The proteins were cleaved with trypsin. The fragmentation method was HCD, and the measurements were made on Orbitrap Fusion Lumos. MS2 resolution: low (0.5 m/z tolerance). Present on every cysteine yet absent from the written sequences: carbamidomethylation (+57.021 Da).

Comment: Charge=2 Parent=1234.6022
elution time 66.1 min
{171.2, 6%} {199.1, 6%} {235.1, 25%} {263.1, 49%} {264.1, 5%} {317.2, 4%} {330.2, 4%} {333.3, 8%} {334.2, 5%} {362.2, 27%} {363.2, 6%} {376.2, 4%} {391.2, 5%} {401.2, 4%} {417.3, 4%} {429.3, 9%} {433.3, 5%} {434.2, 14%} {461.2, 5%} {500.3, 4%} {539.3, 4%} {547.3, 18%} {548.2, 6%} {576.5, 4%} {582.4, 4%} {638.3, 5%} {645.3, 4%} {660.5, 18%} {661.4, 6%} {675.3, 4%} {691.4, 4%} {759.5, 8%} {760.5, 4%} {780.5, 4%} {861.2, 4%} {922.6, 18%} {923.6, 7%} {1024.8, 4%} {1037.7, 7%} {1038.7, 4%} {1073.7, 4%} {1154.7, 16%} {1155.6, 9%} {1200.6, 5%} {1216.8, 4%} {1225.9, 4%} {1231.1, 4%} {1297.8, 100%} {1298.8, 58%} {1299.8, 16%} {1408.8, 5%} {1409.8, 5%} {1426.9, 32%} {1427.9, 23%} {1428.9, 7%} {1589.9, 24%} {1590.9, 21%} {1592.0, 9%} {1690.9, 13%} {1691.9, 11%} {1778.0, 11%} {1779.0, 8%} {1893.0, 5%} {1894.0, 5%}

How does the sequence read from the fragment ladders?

For precursor m/z 1234.6022 and charge 2+: neutral mass 2467.190 Da.

y ions in order from the C-terminus, measured from water plus a proton (19.018):
y 333.3: +314.3 = perhaps K/Q + W (order unknown)
y 434.2: +100.9 = T
y 547.3: +113.1 = L/I
y 660.5: +113.2 = L/I
y 759.5: +99.0 = V
y 922.6: +163.1 = Y
y 1037.7: +115.1 = D
y 1200.6: +162.9 = Y
y 1297.8: +97.2 = P
y 1426.9: +129.1 = E
y 1589.9: +163.0 = Y
y 1690.9: +101.0 = T
y 1778.0: +87.1 = S
y 1893.0: +115.0 = D
Delta (MH+ - last y): 575.2 = an unassigned stretch

b ladder, starting at 1.007 for a proton, read from the N-terminus:
b2 263.1: +262.1 = perhaps D + F, or D + M(+15.99), or M + M, or V + Y (order unknown)
b3 362.2: +99.1 = V
b4 461.2: +99.0 = V
b5 576.5: +115.3 = D
b6 691.4: +114.9 = D

From these steps alone: [262.1]VVDDSTYEPYDYVLLT[314.3]. L = Leu or Ile.

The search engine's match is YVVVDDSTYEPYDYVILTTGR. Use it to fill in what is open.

262.1 = YV (calculated 262.132)
314.3 = TGR (calculated 314.170)
The peptide's calculated mass is 2467.179 Da.

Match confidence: 99%
Ion assignments:
333.3  y3
434.2  y4
547.3  y5
660.5  y6
759.5  y7
922.6  y8
1037.7  y9
1200.6  y10
1297.8  y11
1426.9  y12
1589.9  y13
1690.9  y14
1778.0  y15
1893.0  y16
263.1  b2
362.2  b3
461.2  b4
576.5  b5
691.4  b6
417.3  y4-NH3
1408.8  y12-H2O
235.1  a2
433.3  a4
1225.9  prec-H2O(2+)
363.2  b3 M+1
548.2  y5 M+1
661.4  y6 M+1
923.6  y8 M+1
1038.7  y9 M+1
1298.8  y11 M+1
1427.9  y12 M+1
1590.9  y13 M+1
1691.9  y14 M+1
1779.0  y15 M+1